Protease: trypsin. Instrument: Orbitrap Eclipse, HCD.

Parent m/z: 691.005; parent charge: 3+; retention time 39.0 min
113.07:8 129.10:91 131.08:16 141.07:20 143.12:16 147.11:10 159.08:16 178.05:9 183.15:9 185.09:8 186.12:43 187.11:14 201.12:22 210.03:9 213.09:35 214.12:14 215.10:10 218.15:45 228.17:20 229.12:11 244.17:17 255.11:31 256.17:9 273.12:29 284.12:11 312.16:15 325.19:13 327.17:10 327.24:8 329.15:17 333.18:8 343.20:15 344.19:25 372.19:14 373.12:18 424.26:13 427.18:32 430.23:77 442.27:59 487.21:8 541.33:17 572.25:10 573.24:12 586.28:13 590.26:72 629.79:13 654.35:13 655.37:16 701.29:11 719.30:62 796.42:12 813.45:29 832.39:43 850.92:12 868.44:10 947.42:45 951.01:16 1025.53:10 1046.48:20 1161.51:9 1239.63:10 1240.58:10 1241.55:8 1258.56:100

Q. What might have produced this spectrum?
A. GTNVDVKVPDVDLEC(cam)PDAK
Posterior probability: 0.99

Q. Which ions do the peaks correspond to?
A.
147.11	y1
218.15	y2
333.18	y3
430.23	y4
590.26	y5
719.30	y6
832.39	y7
947.42	y8
1046.48	y9
1161.51	y10
1258.56	y11
629.79	y11^2
159.08	b2
273.12	b3
372.19	b4
487.21	b5
586.28	b6
813.45	b8
1025.53	b10
1239.63	b12
129.10	y1-H2O
201.12	y2-NH3
572.25	y5-H2O
573.24	y5-NH3
701.29	y6-H2O
1241.55	y11-NH3
141.07	b2-H2O
255.11	b3-H2O
796.42	b8-NH3
131.08	a2
344.19	a4
185.09	int PD-CO
186.12	int NV-CO
187.11	int VD-CO
213.09	int PD
214.12	int NV
215.10	int VD
228.17	int VK
229.12	int DL
284.12	int PDA
312.16	int VPD
327.24	int VKV
329.15	int NVD
343.20	int DVK
373.12	int C(cam)PD
427.18	int PDVD
442.27	int VDVK

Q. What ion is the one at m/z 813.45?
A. Identity of m/z 813.45: b8 - the first 8 residues (GTNVDVKV), charge 1+.

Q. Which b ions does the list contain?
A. b2, b3, b4, b5, b6, b8, b10 and b12.

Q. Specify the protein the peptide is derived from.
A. AHNAK nucleoprotein (Ahnak, E9Q616), residues 1931 to 1949.